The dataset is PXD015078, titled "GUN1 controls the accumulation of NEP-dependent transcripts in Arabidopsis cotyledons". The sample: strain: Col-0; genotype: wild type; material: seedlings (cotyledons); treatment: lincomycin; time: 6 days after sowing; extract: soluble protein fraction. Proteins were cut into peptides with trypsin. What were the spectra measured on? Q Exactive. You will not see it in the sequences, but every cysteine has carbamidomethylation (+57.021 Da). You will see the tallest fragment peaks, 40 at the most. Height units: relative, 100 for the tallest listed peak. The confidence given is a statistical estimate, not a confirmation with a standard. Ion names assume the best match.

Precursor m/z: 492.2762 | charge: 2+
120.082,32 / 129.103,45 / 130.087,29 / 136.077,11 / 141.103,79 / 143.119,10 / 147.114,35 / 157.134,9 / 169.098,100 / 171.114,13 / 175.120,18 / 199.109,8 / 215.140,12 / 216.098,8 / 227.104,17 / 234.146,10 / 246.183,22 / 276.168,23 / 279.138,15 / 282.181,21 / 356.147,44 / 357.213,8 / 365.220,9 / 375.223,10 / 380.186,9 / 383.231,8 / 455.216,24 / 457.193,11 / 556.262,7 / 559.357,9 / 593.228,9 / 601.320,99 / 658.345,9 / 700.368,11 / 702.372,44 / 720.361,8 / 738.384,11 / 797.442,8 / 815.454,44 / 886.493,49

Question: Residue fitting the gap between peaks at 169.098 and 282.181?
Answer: Measured gap 113.083 versus residue mass 113.084: a match to leucine or isoleucine (L/I).

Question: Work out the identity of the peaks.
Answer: 147.11 [y1], 246.18 [y2], 375.22 [y3], 601.32 [y5], 702.37 [y6], 815.45 [y7], 886.49 [y8], 169.10 [b2], 282.18 [b3], 383.23 [b4], 129.10 [y1-H2O], 130.09 [y1-NH3], 357.21 [y3-H2O], 797.44 [y7-H2O], 365.22 [b4-H2O], 720.36 [b7-H2O], 141.10 [a2], 171.11 [internal TP-CO], 199.11 [internal TP], 215.14 [internal LT], 227.10 [internal PE], 356.15 [internal PEE], 455.22 [internal PEEV], 457.19 [internal TPEE]

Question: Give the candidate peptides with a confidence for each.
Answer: PALTPEEVK
Assignment confidence: 0.99

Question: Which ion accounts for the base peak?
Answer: The ion b2 accounts for m/z 169.098: the first 2 residues (PA), charge 1+.

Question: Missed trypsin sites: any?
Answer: None.

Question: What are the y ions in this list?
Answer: y1, y2, y3, y5, y6, y7 and y8.